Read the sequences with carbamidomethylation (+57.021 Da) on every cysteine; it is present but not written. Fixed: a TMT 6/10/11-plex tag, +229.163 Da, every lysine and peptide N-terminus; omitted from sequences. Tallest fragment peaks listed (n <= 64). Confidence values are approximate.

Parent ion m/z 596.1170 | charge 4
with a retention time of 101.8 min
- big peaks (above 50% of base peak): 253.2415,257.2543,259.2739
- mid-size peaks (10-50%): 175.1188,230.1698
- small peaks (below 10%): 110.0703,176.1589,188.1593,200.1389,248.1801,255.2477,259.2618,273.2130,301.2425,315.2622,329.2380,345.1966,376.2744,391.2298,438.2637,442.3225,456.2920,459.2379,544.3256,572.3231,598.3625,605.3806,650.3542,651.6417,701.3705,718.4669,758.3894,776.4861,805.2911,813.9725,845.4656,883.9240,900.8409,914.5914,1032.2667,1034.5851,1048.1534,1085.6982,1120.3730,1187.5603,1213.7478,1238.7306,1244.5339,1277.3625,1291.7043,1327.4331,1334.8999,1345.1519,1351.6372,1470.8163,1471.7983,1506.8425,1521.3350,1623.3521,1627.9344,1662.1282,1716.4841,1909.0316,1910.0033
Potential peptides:
1. VIYLKEEDKEAK (prob. 0.90)
Modifications: only the fixed ones
Elemental formula: C98[13C]16H189N19[15N]4O30
Backbone bonds with an ion: 5 of 11
Neutral mass: 2380.439 Da
Residues whose order the peaks leave open: K5-A11
Annotation:
- 230.1698: tag ion
- 301.2425: a1
- 329.2380: b1
- 376.2744: y1
- 442.3225: b2
- 605.3806: b3
- 718.4669: b4

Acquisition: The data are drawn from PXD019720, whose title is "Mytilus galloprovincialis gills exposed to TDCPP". The sample derives from Mytilus galloprovincialis. The digesting enzyme was trypsin. Instrument = LTQ Orbitrap Elite.